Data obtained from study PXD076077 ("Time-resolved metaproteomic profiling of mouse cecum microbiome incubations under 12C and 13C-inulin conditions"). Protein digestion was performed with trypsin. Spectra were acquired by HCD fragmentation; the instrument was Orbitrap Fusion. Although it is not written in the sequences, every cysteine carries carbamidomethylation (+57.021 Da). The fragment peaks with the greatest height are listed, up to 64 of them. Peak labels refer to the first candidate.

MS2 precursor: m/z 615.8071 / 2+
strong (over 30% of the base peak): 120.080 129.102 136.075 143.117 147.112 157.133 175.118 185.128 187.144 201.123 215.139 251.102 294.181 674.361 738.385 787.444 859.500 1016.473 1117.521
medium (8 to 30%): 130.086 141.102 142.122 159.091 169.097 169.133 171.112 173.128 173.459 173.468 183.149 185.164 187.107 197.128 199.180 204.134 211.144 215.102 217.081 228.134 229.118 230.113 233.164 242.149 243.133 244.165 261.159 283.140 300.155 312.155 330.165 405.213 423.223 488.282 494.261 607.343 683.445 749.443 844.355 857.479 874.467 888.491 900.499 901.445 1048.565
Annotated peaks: 147.112 y1 +K, 294.181 y2 +F, 423.223 y3 +E, 494.261 y4 +A, 607.343 y5 +L, 738.385 y6 +M, 901.445 y7 +Y, 1016.473 y8 +D, 1117.521 y9 +T, 215.139 b2 +IT, 330.165 b3 +D, 129.102 y1-H2O, 130.086 y1-NH3, 405.213 y3-H2O, 197.128 b2-H2O, 312.155 b3-H2O, 187.144 a2, 157.133 LA-CO internal, 185.128 LA internal, 217.081 TD internal, 120.080 imm F, 136.075 imm Y
Peptide call: ITDYMLAEFK (prob. 0.99)
Formula: C57H87N11O17S
Calculated mass: 1229.6002 Da
Precursor error: -0.5 ppm
Matched intensity: 50%
Backbone bonds with an ion: 9 of 9
Precursor neutral mass: 1229.600 Da